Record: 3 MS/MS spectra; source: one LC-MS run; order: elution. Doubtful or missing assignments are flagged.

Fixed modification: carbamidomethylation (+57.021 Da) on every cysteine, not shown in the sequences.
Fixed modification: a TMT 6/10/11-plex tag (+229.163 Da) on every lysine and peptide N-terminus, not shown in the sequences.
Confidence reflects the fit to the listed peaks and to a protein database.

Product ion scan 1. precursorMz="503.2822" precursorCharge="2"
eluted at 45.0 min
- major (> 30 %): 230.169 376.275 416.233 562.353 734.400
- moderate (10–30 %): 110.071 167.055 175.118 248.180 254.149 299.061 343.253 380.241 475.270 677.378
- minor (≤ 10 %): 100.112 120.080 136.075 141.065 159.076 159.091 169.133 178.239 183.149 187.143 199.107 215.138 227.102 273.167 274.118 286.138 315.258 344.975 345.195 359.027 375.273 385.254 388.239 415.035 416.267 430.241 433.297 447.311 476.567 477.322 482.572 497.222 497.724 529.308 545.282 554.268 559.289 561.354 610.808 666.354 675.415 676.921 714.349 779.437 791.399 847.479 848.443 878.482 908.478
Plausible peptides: no reliable match

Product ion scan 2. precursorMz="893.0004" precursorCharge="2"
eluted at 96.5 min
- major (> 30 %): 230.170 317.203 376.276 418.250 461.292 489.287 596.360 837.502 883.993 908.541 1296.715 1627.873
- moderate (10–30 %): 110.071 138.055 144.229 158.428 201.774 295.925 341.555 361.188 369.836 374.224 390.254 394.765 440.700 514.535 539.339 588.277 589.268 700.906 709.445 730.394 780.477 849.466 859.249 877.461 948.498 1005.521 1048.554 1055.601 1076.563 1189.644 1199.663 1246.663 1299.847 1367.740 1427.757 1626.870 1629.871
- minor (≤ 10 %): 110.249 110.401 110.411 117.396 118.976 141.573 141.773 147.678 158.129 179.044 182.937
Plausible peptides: no peptide assigned

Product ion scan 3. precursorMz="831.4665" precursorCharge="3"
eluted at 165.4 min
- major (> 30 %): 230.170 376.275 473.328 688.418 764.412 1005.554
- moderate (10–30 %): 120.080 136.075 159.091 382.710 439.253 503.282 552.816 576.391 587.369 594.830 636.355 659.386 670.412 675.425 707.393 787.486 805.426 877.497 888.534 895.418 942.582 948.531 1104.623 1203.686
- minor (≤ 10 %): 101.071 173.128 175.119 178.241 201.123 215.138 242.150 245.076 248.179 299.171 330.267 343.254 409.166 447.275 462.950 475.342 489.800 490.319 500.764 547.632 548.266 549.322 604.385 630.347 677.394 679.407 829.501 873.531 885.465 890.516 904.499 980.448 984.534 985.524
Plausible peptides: not identified

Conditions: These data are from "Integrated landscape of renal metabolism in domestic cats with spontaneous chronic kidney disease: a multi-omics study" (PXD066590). The sample material stems from Felis catus. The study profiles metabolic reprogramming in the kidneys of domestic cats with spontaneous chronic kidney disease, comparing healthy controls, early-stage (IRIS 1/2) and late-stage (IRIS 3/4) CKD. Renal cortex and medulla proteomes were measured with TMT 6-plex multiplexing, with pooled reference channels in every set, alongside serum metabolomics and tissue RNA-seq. Sample conditions: material: kidney cortex. Digestion of the proteins employed trypsin. The instrument was Orbitrap Fusion Lumos.